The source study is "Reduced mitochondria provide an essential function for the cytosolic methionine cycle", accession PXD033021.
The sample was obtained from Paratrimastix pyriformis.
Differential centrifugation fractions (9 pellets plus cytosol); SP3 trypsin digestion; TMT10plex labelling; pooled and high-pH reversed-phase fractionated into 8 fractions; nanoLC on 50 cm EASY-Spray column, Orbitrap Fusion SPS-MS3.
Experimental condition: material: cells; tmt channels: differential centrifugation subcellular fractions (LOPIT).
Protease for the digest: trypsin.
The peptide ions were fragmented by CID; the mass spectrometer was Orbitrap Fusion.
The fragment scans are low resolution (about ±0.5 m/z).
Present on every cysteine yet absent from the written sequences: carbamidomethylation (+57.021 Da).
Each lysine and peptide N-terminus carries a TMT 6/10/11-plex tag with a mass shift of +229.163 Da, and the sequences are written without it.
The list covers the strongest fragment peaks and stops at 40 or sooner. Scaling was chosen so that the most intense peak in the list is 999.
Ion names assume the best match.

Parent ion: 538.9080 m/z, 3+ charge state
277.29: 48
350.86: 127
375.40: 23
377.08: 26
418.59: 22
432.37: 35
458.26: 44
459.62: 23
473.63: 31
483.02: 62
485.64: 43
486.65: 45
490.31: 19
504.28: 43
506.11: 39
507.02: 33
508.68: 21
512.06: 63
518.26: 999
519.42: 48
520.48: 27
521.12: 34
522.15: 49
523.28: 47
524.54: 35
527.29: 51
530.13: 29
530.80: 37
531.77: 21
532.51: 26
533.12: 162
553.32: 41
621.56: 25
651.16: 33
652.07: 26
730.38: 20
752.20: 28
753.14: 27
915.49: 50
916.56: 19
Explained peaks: 522.15 y4, 651.16 y5 +E, 752.20 y6 +T, 915.49 y7 +Y, 458.26 y7++, 553.32 b3 +HDA, 350.86 b4++ +M(ox), 432.37 b5++ +Y, 504.28 y4-H2O, 533.12 precursor-H2O+++, 916.56 y7 isotope
Peptide matches:
1) HDAM(ox)YTEM(ox)AER (99%)
Elemental formula: C63[13C]4H104N17[15N]O24S2
Bonds covered: 5 of 10
Protein's organism: Paratrimastix pyriformis
Precursor neutral mass: 1613.702 Da
Residues the ladder does not order: H1-A3, M8-R11